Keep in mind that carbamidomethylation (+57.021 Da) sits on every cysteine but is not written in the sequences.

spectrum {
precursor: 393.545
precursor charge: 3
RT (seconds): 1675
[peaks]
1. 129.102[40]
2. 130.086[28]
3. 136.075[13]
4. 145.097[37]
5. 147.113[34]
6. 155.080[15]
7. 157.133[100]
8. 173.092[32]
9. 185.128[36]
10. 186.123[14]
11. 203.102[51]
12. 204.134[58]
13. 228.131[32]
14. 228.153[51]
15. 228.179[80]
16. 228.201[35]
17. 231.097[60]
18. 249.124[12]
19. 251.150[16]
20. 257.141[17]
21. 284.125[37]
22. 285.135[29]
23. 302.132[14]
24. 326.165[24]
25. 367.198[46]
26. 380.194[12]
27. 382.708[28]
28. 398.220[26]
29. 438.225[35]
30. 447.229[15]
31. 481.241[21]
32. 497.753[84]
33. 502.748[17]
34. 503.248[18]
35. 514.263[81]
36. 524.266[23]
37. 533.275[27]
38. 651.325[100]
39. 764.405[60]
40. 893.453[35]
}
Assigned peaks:
ion	m/z
y1 +K	147.113
y2 +G	204.134
y3 +Y	367.198
y4 +F	514.263
y5 +H	651.325
y5++	326.165
y6 +I	764.405
y6++	382.708
y7 +E	893.453
y7++	447.229
y8++ +T	497.753
y9++ +A	533.275
b2 +LA	185.128
y1-H2O	129.102
y1-NH3	130.086
y2-H2O	186.123
y4-NH3++	249.124
y7-H2O++	438.225
y9-H2O++	524.266
a2	157.133
int AT-CO	145.097
int AT-H2O	155.080
int AT	173.092
int TE-CO	203.102
int TE	231.097
int IH	251.150
int HF-CO	257.141
int ATE-H2O	284.125
int HF	285.135
int ATE	302.132
int EIH	380.194
int IHF	398.220
int TEIH	481.241
imm(Y)	136.075
Putative peptide: LATEIHFYGK
How sure: 99%
Elemental formula: C56H83N13O15; Monoisotopic mass: 1177.6132 Da; Bond coverage: 9 of 9; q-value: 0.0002; Precursor neutral mass: 1177.613 Da; Stretches of unproven order: none

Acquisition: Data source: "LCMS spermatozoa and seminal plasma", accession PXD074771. This sample is of Equus caballus origin. The sample: material: spermatozoa (semen pellet). Protease used: trypsin. Instrument: Q Exactive HF, HCD.